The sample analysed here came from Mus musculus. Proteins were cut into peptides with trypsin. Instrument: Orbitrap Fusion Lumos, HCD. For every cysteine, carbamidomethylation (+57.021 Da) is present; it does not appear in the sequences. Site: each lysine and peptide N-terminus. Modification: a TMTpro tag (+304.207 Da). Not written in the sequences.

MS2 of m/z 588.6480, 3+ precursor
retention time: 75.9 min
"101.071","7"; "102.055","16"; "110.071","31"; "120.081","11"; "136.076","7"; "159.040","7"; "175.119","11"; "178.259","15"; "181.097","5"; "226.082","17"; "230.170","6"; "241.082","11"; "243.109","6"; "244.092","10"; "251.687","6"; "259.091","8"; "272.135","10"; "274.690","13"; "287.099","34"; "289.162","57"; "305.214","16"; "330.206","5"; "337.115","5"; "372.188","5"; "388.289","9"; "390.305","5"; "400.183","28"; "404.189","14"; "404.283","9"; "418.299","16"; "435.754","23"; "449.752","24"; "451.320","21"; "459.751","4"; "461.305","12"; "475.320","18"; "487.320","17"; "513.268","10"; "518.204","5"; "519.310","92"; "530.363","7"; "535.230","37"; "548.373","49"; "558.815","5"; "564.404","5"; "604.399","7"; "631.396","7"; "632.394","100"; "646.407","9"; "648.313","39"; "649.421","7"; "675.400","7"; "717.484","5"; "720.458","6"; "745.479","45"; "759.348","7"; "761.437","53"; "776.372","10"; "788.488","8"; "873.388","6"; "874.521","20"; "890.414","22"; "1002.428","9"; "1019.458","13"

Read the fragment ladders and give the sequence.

Precursor neutral mass is 1762.922 Da (m/z 588.6480, charge state 3+).

y ions read from the C-terminal end; the starting point is water plus a proton (19.018):
y1 175.119: +156.101 = R
y2 289.162: +114.043 = N
y3 404.189: +115.027 = D
y4 535.230: +131.041 = M
y5 648.313: +113.083 = L/I
y6 776.372: +128.059 = Q
y7 890.414: +114.042 = N
y8 1019.458: +129.044 = E
Last y ion to MH+: 744.47 = a gap (residues unknown)

The b ladder begins at 1.007 (a proton) and is read from the N-terminus:
b1 404.283: +403.276 = V with the terminal +304.21
b2 519.310: +115.027 = D
b3 632.394: +113.084 = L/I
b4 745.479: +113.085 = L/I
b5 874.521: +129.042 = E

The spectrum is assigned to VDILENQLMDNR, calculated mass 1762.921 Da. Caveat: nothing in these steps tells L from I.

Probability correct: 99%
Peak labels: 632.394 b3, 519.310 b2, 289.162 y2, 745.479 b4, 648.313 y5, 535.230 y4, 890.414 y7, 874.521 b5, 226.082 int(EN-H2O), 102.055 Imm-E, 305.214 whole tag, 404.189 y3, 1019.458 y8, 175.119 y1, 244.092 int(EN), 272.135 y2-NH3, 776.372 y6, 404.283 b1, 1002.428 y8-NH3, 759.348 y6-NH3, 604.399 a3, 101.071 Imm-Q, 243.109 int(NQ), 873.388 y7-NH3, 717.484 a4, 518.204 y4-NH3